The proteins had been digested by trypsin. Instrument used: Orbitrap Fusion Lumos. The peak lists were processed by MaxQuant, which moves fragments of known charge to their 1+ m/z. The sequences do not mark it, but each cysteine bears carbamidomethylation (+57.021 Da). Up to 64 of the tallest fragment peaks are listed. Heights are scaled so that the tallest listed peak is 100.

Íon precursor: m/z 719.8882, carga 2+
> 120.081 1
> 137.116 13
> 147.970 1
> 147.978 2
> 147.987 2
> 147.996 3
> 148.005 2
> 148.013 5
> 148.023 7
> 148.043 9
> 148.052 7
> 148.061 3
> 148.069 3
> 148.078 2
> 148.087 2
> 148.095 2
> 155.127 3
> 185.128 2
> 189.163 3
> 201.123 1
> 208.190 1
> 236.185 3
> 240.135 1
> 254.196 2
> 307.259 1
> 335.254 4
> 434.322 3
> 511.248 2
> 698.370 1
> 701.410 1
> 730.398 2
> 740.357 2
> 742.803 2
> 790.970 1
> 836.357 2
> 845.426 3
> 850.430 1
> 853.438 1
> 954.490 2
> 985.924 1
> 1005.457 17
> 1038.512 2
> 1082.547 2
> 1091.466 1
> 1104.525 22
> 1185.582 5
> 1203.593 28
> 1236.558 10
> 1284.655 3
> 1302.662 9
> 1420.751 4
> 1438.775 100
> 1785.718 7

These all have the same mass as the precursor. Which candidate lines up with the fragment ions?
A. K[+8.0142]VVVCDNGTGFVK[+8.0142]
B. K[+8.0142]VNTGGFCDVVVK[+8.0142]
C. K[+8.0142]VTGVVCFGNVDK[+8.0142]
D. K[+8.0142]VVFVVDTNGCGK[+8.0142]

A, that is, K[+8.0142]VVVCDNGTGFVK[+8.0142]. A count of matched b and y ions gives 14 for A, 7 for B, 5 for C and 7 for D.

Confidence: almost certain, 99%
Marked peaks:
120.081 → imm(F)
137.116 → y1-H2O
155.127 → y1
208.190 → a2
236.185 → b2
254.196 → y2
307.259 → a3
335.254 → b3
434.322 → b4
511.248 → b10-NH3++
730.398 → y7
845.426 → y8
1005.457 → y9
1038.512 → b10
1104.525 → y10
1185.582 → b11
1203.593 → y11
1284.655 → b12
1302.662 → y12
1438.775 → p